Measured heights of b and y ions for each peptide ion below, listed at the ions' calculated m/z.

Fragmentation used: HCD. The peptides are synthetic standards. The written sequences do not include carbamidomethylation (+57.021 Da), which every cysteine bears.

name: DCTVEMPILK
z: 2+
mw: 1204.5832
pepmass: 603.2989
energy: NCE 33
masses: [147.113,260.197,276.065,373.281,377.113,415.246,470.334,476.181,601.374,605.224,730.417,829.485,930.533,946.401]
heights: [21,30,36,4,14,2,100,1,41,2,74,57,75,1]
assignment: ["y1","y2","b2","y3","b3","y7(2+)","y4","b4","y5","b5","y6","y7","y8","b8"]

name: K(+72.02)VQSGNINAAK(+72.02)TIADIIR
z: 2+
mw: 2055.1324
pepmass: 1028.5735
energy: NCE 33
masses: [175.119,288.203,300.192,401.287,428.250,515.282,516.314,572.304,587.351,686.347,700.435,799.431,801.483,1001.599,1072.636,1143.673,1257.716,1370.800,1484.843,1541.865,1628.897,1756.955,1856.024]
heights: [36,14,40,36,32,9,20,4,32,9,17,9,48,41,53,48,100,33,16,39,54,19,3]
assignment: ["y1","y2","b2","y3","b3","b4","y4","b5","y5","b6","y6","b7","y7","y8","y9","y10","y11","y12","y13","y14","y15","y16","y17"]

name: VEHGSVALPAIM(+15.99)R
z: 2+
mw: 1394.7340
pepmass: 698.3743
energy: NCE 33
masses: [175.119,229.118,366.177,423.199,510.231,584.319,603.328,609.299,680.336,716.412,787.449,793.420,886.518,890.473,973.550,1030.571]
heights: [80,18,77,17,38,96,65,17,38,28,69,31,19,14,38,100]
assignment: ["y1","b2","b3","b4","b5","y11(2+)","y5","b6","b7","y6","y7","b8","y8","b9","y9","y10"]

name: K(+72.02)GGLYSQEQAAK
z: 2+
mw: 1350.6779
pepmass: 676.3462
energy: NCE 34
masses: [147.113,218.150,258.145,315.166,381.193,417.246,428.250,468.227,532.256,678.346,761.379,806.404,924.442,935.447,1037.526,1063.505,1094.548,1151.569]
heights: [96,17,100,36,8,9,15,7,11,10,63,10,20,63,8,41,20,10]
assignment: ["y1","y2","b2","b3","y7(2+)","y4","b4","b8(2+)","b9(2+)","b6","y7","b7","y8","b8","y9","b9","y10","y11"]

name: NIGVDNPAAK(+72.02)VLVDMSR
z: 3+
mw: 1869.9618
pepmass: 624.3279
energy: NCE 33
masses: [175.119,228.134,262.151,285.156,384.224,393.191,499.251,508.218,526.772,607.287,613.294,629.845,720.371,781.384,819.439,852.421,1019.555,1052.537,1090.593,1151.605,1161.630,1258.682]
heights: [12,23,7,8,4,35,4,37,3,58,19,12,100,4,61,10,29,7,39,3,6,12]
assignment: ["y1","b2","y2","b3","b4","y3","b5","y4","b10(2+)","y5","b6","y11(2+)","y6","b8","y7","b9","y8","b10","y9","b11","y10","y11"]

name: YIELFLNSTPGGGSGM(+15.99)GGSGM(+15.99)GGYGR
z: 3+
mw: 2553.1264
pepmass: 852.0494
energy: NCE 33
masses: [175.119,232.140,277.155,406.197,452.225,509.247,519.281,656.282,666.350,713.304,737.296,800.336,857.357,914.378,1118.435,1473.585]
heights: [34,41,90,78,16,47,28,9,16,25,100,24,28,75,11,22]
assignment: ["y1","y2","b2","b3","y4","y5","b4","y6","b5","y7","y17(2+)","y8","y9","y10","y12","y17"]